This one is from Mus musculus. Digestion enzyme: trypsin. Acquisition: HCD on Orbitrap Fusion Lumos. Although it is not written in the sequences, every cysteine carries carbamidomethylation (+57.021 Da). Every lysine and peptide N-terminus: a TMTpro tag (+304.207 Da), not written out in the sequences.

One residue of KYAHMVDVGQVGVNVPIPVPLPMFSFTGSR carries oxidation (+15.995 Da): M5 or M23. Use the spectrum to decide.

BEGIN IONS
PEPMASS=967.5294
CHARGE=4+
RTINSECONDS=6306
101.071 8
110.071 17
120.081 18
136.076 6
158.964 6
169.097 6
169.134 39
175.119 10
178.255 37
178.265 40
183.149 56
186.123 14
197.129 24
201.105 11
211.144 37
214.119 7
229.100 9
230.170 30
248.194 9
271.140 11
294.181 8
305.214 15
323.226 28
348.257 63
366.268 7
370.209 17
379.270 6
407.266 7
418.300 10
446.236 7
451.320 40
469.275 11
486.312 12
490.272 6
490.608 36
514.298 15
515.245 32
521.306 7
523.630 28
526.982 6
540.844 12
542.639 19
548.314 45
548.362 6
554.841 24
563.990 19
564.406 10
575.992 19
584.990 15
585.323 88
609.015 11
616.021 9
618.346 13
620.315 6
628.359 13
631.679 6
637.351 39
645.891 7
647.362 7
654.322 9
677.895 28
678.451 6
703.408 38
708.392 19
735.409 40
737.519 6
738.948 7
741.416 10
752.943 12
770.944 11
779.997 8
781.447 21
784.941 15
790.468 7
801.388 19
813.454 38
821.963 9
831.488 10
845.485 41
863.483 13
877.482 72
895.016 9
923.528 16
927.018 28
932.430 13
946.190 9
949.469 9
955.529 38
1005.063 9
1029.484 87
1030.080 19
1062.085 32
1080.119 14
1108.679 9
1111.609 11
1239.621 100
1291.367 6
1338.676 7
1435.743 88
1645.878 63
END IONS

On the basis of b(10)^3 at 585.323, y(11) at 1239.621 and y(13) at 1435.743, the site that fits is M5, not M23. The location is M5: KYAHM[Oxidation]VDVGQVGVNVPIPVPLPMFSFTGSR.

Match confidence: almost certain
Interpreted peaks:
1239.621,y(11)
585.323,b(10)^3
1435.743,y(13)
1029.484,y(9)
877.482,b(10)^2
1645.878,y(15)
183.149,int. PI-CO
735.409,b(7)^2
637.351,b(12)^3
169.134,int. VP-CO
813.454,b(9)^2
955.529,b(12)^2
211.144,int. PI
490.608,b(7)^3
515.245,y(9)^2
1062.085,b(14)^2
677.895,b(6)^2
927.018,b(11)^2
523.630,b(8)^3
197.129,int. VP
554.841,b(4)^2
801.388,y(7)
542.639,b(9)^3
708.392,b(14)^3
120.081,imm F
370.209,int. VGVN
110.071,imm H
305.214,tag ion
784.941,b(8)^2
186.123,int. VN-CO
628.359,b(5)^2
618.346,b(11)^3
932.430,y(8)
486.312,b(3)^2
271.140,int. GVN
1111.609,b(15)^2
201.105,int. PM-CO
175.119,y(1)
741.416,b(15)^3
1108.679,b(4)
654.322,y(6)
1005.063,b(13)^2
229.100,int. PM
294.181,int. PVP
101.071,imm Q
407.266,int. VPIP
214.119,int. VN
737.519,b(1)
620.315,y(11)^2
136.076,imm Y